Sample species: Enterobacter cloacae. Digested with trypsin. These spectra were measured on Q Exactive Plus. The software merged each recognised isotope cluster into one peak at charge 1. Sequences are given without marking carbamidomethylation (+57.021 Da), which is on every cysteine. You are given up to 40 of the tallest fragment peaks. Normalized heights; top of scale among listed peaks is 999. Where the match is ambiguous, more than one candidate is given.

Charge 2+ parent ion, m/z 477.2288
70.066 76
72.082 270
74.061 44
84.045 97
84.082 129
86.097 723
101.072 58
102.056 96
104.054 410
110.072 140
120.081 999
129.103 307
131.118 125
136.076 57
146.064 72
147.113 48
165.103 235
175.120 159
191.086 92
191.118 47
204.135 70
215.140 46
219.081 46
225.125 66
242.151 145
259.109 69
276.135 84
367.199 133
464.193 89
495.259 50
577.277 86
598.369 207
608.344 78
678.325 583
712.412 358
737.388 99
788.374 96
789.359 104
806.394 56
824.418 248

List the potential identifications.
FQTLCER 0.99

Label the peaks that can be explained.
74.06 [T immonium], 84.05 [E-H2O immonium], 86.10 [L/I immonium], 101.07 [Q immonium], 102.06 [E immonium], 120.08 [F immonium], 175.12 [y1], 215.14 [internal-TL], 259.11 [b2-NH3], 276.14 [b2], 464.19 [y3], 577.28 [y4], 678.33 [y5], 788.37 [y6-H2O], 789.36 [y6-NH3]